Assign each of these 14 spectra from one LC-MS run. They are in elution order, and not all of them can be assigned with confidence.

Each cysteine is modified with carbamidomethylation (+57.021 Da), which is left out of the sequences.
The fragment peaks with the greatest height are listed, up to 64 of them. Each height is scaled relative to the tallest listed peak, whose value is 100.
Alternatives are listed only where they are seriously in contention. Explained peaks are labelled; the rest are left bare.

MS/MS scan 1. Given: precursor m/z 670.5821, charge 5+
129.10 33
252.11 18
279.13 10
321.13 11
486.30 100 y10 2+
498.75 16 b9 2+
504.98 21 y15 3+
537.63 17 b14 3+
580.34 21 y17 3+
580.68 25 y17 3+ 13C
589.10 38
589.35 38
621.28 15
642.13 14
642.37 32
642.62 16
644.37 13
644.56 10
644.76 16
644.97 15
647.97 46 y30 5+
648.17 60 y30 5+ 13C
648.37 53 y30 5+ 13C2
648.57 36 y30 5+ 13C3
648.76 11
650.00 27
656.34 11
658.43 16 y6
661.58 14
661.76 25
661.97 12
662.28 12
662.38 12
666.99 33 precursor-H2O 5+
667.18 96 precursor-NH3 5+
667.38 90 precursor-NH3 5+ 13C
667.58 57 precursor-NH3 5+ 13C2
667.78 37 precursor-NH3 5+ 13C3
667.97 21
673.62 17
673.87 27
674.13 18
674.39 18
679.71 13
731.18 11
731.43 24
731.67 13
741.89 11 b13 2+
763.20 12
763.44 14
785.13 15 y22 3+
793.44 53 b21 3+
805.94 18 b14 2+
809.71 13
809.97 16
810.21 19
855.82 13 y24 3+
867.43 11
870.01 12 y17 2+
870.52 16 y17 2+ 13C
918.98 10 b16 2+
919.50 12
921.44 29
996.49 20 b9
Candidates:
* (+42.01)-AGEKVEKPDTKEKKPEAKKVDAGGKVKKGNL, 60%

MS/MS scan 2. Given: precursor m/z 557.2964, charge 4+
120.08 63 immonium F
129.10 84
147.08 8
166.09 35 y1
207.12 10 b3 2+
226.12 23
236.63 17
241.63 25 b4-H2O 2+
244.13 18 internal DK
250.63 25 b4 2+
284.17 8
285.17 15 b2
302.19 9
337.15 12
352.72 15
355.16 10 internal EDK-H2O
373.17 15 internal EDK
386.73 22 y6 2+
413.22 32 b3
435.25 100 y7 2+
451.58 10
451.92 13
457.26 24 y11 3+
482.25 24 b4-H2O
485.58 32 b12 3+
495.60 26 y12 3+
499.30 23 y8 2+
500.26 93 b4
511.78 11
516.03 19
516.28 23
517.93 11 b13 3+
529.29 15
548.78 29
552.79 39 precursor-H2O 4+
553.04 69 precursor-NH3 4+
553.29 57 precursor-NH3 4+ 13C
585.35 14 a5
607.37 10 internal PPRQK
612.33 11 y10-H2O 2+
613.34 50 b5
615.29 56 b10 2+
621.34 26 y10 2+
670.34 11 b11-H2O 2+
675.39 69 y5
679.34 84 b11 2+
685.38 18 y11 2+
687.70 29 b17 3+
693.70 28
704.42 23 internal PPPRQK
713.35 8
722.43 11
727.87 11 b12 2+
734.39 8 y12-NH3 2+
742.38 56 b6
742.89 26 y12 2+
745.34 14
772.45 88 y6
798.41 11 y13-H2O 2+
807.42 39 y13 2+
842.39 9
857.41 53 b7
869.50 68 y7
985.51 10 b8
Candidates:
* RQQSIEDKEDKPPPRQKF, 99%

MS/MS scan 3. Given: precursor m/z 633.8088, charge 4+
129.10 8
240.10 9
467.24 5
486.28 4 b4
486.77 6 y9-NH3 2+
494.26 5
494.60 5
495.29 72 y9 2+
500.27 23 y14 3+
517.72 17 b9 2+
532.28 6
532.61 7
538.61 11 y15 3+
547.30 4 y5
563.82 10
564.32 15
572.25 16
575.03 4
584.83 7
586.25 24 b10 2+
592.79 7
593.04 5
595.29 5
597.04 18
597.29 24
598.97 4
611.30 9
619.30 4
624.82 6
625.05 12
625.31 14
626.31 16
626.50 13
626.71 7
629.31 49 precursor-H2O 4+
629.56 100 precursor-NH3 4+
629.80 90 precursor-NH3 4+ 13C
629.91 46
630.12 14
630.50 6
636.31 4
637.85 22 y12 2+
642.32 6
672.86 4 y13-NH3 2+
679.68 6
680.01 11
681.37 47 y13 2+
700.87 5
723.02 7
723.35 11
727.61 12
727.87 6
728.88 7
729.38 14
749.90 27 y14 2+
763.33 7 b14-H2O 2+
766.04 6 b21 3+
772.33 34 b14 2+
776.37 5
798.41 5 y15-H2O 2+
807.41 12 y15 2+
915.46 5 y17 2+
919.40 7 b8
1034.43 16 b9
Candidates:
* RSNKGCSEDHSGLDAKSRGPRAF, 90%

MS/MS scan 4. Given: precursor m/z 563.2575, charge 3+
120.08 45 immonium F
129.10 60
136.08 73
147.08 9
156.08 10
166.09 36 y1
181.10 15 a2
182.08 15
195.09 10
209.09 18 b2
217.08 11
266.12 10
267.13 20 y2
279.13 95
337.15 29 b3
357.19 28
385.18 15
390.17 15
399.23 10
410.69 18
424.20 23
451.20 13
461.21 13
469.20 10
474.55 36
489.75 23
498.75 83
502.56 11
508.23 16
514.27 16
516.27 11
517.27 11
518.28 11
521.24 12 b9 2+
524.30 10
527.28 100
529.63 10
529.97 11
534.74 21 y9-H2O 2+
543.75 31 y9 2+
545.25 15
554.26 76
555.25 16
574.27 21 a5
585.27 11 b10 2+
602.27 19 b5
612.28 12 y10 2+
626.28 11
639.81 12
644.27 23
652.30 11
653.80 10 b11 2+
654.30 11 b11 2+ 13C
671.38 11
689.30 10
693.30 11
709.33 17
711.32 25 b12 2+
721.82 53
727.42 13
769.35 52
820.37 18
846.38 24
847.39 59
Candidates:
* (-17.03)-QPQQHPARDQHDTF, 99%

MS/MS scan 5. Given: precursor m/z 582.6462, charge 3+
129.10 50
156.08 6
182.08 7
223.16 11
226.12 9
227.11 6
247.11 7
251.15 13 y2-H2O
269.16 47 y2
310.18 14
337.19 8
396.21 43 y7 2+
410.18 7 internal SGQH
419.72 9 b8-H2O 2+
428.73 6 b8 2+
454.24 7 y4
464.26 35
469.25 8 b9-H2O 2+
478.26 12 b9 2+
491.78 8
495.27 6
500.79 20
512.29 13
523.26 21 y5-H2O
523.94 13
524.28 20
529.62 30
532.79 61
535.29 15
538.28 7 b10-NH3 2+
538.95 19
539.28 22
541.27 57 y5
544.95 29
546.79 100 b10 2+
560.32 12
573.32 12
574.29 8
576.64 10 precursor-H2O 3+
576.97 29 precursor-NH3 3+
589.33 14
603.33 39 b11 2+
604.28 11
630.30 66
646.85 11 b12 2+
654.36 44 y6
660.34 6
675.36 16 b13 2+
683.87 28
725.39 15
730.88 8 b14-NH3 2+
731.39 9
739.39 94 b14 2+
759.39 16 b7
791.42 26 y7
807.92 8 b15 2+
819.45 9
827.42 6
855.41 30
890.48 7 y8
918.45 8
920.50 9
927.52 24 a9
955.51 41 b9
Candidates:
* RLKCGSGPVHISGQHL, 99%

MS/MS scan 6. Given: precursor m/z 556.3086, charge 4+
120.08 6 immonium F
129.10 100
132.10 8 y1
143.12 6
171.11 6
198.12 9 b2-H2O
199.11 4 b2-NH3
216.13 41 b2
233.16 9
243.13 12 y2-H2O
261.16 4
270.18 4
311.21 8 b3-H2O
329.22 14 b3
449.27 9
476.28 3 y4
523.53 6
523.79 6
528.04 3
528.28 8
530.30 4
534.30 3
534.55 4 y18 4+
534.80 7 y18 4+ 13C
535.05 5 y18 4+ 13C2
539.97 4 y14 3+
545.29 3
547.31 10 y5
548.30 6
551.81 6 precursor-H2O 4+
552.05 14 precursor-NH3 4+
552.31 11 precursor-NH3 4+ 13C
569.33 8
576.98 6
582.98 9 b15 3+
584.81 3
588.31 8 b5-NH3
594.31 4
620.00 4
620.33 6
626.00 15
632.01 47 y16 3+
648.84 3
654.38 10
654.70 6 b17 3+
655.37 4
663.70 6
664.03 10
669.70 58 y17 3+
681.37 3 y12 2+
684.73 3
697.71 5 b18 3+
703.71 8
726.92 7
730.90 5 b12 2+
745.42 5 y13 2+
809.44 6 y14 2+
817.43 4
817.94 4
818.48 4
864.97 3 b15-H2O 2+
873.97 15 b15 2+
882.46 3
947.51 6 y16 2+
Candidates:
* SKIFEQKDRLSQSKASKEL, 99%

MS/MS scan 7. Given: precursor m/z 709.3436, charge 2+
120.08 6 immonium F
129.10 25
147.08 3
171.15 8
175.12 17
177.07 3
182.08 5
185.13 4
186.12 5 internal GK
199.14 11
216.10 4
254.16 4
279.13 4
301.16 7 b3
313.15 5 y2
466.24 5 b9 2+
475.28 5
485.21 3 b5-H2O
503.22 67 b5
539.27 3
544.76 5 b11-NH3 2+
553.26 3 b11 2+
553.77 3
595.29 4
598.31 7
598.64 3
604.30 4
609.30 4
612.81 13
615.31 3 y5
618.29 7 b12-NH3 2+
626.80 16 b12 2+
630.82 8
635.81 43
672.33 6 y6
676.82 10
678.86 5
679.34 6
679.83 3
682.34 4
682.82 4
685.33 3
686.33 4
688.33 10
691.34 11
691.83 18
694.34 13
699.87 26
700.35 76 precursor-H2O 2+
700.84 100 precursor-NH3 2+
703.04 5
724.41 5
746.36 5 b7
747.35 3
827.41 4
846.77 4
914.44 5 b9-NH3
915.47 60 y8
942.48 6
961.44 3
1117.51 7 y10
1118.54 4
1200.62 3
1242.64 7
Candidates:
* GSRSDSRGKSSFF, 99%

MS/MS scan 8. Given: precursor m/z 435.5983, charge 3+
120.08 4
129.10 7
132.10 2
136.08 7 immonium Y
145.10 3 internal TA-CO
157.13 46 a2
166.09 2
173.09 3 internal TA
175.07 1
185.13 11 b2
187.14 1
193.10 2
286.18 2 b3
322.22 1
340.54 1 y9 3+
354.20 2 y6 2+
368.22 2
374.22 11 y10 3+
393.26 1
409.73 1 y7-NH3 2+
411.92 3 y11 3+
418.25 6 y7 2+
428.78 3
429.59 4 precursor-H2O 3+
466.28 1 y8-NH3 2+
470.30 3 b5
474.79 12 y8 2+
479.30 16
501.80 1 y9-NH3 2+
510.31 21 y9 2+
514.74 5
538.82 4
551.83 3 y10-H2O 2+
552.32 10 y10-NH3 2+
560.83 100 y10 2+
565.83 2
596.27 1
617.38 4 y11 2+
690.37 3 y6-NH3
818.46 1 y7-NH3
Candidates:
* AITAIKGVGRRY, 99%

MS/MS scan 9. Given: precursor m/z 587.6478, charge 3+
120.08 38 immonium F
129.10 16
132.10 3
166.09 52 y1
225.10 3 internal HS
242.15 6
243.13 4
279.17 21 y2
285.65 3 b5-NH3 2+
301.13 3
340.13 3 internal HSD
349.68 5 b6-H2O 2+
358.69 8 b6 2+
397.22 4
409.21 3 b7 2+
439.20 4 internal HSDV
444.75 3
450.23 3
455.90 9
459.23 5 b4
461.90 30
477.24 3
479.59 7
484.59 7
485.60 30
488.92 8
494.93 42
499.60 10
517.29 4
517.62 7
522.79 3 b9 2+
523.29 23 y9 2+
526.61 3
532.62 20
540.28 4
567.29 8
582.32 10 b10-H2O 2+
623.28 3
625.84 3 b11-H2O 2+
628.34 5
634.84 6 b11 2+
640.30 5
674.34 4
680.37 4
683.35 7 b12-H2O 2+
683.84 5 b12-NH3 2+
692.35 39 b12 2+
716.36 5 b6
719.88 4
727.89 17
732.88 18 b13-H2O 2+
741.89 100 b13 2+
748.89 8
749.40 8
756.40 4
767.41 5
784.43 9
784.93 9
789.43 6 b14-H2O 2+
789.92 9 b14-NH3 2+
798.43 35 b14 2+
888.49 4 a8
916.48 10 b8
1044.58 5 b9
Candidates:
* TRSNKETVKHSDVLF, 99%

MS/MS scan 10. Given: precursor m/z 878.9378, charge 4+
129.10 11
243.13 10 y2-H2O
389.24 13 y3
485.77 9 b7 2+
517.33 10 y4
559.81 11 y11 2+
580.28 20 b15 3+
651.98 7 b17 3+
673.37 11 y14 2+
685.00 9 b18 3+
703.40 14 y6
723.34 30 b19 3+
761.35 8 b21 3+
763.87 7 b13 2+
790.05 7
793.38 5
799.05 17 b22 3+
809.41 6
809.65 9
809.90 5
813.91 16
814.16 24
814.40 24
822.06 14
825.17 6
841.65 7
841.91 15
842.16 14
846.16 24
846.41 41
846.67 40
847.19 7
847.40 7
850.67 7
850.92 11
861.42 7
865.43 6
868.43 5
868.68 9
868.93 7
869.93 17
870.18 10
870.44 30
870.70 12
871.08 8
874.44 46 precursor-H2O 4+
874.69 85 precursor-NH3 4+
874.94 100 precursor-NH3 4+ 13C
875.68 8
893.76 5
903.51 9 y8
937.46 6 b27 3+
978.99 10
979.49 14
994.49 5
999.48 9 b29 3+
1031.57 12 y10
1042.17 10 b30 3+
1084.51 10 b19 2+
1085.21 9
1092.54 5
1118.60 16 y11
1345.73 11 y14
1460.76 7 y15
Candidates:
* SERRERREGPGSEPDSQVDGGLSGASLGEKKEL, 90%

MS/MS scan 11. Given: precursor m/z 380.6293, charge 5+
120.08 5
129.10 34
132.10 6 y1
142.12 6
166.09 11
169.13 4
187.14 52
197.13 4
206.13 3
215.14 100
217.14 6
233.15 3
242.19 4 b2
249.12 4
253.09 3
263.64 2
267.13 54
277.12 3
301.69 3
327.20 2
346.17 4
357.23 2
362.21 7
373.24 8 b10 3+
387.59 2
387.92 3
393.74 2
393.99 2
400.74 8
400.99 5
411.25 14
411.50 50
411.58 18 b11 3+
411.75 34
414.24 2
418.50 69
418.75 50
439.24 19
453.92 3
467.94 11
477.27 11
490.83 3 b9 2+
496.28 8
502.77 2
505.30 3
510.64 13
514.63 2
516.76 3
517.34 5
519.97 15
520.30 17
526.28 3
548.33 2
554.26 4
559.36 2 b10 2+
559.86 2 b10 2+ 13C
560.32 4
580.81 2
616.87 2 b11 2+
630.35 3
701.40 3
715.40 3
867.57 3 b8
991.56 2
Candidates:
* IKGIVKDIIHDPGRGAPL, 90%

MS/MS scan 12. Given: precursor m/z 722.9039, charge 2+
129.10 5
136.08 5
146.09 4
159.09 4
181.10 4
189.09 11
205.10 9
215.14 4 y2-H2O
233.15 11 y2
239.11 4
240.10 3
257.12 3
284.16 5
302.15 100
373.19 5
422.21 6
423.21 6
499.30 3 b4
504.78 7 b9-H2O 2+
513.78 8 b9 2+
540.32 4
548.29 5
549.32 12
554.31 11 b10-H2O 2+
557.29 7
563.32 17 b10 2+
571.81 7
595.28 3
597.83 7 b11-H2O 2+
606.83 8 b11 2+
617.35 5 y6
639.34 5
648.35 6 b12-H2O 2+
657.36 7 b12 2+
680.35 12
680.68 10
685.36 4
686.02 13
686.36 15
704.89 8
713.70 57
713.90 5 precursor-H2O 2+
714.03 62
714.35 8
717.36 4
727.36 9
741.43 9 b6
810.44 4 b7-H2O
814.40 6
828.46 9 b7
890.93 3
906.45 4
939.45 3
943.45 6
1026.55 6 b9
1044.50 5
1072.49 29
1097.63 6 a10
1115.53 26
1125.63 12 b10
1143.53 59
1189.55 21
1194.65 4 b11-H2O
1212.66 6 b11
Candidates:
* DRVKLESPTVSTL, 99%

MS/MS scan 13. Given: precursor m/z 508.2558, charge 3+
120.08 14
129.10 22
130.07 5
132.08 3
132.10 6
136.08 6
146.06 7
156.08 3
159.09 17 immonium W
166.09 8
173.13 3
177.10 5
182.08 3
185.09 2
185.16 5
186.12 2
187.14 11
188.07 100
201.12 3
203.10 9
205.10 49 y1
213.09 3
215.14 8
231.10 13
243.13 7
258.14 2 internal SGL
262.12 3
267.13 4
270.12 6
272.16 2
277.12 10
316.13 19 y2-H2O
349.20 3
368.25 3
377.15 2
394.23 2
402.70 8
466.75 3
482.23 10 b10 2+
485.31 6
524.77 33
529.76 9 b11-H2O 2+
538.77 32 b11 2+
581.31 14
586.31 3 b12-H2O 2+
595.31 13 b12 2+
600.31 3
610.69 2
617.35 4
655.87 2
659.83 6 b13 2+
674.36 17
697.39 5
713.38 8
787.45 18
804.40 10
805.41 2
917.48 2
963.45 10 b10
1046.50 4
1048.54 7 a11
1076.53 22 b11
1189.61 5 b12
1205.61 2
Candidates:
* SGKSERSSSGLLEW, 90%

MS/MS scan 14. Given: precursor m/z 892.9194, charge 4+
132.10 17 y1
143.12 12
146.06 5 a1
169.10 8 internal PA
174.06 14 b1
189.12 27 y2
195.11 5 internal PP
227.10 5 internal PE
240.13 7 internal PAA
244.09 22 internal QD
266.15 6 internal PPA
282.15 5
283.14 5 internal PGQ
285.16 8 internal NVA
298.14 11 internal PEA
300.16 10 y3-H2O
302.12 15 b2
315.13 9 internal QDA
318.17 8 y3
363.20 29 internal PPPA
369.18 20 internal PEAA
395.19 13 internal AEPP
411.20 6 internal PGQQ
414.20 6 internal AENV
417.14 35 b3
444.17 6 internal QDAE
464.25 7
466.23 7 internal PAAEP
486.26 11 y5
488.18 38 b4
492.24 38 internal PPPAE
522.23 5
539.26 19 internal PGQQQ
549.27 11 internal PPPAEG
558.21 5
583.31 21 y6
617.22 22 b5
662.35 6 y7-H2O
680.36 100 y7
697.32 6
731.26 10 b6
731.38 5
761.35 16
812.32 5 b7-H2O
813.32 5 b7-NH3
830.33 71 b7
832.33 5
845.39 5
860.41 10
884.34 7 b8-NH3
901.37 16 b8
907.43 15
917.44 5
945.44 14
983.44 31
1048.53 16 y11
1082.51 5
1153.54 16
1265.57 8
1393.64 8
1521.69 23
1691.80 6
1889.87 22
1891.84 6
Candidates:
* (+42.01)-MQDAENVAVPEAAEERAEPGQQQPAAEPPPAEGL, 90%

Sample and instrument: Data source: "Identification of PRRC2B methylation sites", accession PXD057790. The sample is from Homo sapiens. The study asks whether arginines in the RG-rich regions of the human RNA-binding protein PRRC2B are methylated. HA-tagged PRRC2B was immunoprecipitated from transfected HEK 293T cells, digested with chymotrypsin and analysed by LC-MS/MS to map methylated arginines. Sample details: strain: HEK 293T; extract: chymotrypsin digest. Proteins were cut into peptides with chymotrypsin. Data were collected with HCD fragmentation on Q Exactive.